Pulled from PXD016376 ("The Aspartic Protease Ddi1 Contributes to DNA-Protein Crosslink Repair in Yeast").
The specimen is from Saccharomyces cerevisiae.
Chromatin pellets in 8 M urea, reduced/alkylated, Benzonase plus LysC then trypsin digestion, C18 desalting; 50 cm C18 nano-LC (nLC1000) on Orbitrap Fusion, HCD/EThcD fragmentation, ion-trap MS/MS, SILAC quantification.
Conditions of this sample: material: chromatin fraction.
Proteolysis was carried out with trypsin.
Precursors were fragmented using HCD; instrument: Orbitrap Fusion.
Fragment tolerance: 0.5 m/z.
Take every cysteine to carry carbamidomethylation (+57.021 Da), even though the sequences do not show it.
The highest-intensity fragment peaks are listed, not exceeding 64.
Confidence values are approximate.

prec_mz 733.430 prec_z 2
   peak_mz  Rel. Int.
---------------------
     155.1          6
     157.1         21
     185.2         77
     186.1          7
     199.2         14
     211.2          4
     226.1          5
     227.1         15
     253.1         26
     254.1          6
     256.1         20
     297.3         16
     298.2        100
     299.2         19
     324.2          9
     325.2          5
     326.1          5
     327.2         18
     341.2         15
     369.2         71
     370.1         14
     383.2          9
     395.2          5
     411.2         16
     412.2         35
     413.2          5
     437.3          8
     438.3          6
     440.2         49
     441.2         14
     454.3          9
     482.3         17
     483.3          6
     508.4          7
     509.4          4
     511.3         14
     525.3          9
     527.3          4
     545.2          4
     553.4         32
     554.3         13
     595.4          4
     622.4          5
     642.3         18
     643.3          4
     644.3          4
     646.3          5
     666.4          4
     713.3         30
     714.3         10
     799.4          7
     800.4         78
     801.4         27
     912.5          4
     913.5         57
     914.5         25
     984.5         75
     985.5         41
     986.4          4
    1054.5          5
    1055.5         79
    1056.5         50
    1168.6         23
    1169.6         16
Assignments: 155.1 = y1 | 226.1 = y2 | 297.3 = y3 | 412.2 = y4 | 511.3 = y5 | 642.3 = y6 | 713.3 = y7 | 800.4 = y8 | 913.5 = y9 | 984.5 = y10 | 1055.5 = y11 | 1168.6 = y12 | 185.2 = b2 | 298.2 = b3 | 411.2 = b4 | 482.3 = b5 | 553.4 = b6 | 666.4 = b7 | 1054.5 = b11 | 395.2 = y4-NH3 | 157.1 = a2 | 383.2 = a4 | 454.3 = a5 | 525.3 = a6 | 413.2 = y4 M+1 | 483.3 = b5 M+1 | 554.3 = b6 M+1 | 643.3 = y6 M+1 | 714.3 = y7 M+1 | 801.4 = y8 M+1 | 914.5 = y9 M+1 | 985.5 = y10 M+1 | 1056.5 = y11 M+1
Candidate peptides:
#1 IAILAAISAMVDAAK[+8.0142], probability 99%
Modifications: a heavy SILAC label on K15
Molecular formula: C59[13C]6H116N14[15N]2O19S
Calculated mass: 1464.8465 Da
Share of listed intensity explained: 70%
Cleavages seen: 13 of 14
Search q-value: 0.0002
Protein's organism: Saccharomyces cerevisiae
Neutral mass: 1464.845 Da